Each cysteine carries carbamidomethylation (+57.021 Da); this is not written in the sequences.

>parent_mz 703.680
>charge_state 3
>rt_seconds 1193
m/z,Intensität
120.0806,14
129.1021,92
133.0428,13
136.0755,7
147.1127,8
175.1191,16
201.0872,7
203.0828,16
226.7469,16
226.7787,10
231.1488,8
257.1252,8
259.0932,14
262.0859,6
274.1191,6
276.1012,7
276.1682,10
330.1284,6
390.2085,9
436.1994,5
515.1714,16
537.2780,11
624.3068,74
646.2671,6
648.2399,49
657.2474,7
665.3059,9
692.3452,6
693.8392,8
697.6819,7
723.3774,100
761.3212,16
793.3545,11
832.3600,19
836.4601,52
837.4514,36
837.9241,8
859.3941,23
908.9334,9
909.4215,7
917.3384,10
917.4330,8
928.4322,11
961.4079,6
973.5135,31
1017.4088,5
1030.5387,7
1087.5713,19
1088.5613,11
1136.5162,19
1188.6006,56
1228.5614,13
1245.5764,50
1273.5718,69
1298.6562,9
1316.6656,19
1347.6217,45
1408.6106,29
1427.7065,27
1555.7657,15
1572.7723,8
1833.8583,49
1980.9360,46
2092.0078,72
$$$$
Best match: KFCTQQQTGGHLVSFQSR
P(correct): 0.99
Elemental formula: C90H141N29O28S
Calculated mass: 2108.0222 Da
Intensity explained: 57%
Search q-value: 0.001
Observed mass: 2108.018 Da
Termini: one end was not made by the enzyme
Stretches of unproven order: T4-Q5, Q16-S17
Explained peaks:
imm F 120.0806
imm C(cam) 133.0428
y1 175.1191
internal-QQ 257.1252
internal-CT 262.0859
b2 276.1682
y3 390.2085
b3 436.1994
y4 537.2780
y5 624.3068
b5 665.3059
b12++ 693.8392
precursor-H2O+++ 697.6819
y6 723.3774
b6 793.3545
y7 836.4601
y16-NH3++ 908.9334
y16++ 917.4330
y8 973.5135
y9 1030.5387
y10 1087.5713
b10 1136.5162
y11 1188.6006
a11 1245.5764
b11 1273.5718
y12-H2O 1298.6562
y12 1316.6656
y13-NH3 1427.7065
y14-NH3 1555.7657
b14 1572.7723
y16 1833.8583
y17 1980.9360

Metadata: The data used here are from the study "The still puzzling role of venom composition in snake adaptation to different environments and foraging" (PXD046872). Pooled venom per species (30 µg) reduced, alkylated, FASP trypsin digestion, StageTip C18 desalting; 100 ng injected in triplicate on PepMap Neo C18 nanoLC, Orbitrap Exploris 480, positive DDA top-20 HCD. The sample: material: venom (pooled per species); extract: in-solution tryptic digest (FASP); setting: wild-caught, Amazon rainforest. Enzyme: trypsin. Acquisition instrument: Orbitrap Exploris 480.